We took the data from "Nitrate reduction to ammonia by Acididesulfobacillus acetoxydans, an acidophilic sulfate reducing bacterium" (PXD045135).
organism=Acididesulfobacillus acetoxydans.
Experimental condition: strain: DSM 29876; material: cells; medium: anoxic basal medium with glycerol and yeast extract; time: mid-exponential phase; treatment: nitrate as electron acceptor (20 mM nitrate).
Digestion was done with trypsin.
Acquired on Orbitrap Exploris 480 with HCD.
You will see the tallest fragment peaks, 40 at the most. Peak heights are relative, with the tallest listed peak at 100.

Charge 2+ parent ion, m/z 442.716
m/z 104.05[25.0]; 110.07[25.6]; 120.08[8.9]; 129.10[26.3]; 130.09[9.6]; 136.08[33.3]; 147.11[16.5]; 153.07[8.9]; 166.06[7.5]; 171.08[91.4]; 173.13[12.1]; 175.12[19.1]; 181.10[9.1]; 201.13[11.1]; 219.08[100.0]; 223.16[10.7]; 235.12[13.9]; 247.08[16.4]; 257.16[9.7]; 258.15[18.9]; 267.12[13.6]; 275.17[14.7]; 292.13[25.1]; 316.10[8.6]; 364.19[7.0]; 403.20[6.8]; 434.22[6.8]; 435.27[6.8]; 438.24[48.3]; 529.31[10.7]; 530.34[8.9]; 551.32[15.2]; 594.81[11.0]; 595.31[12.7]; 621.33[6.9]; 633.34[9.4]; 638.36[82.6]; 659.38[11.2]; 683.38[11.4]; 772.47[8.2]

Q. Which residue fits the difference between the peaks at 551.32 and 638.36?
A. The difference is 87.04, which corresponds to serine (S), residue mass 87.03.

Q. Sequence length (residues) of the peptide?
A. A total of 7 residues.

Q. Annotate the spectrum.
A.
147.11: y1
275.17: y2
438.24: y3
551.32: y4
638.36: y5
247.08: b2
129.10: y1-H2O
130.09: y1-NH3
257.16: y2-H2O
258.15: y2-NH3
621.33: y5-NH3
316.10: b3-H2O
219.08: a2
173.13: internal SI-CO
201.13: internal SI
292.13: internal YQ
364.19: internal SIY
104.05: M immonium
136.08: Y immonium

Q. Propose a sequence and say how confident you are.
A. DMSIYQK (prob. 0.99)

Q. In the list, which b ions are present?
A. b2.

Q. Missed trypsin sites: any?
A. Zero missed sites.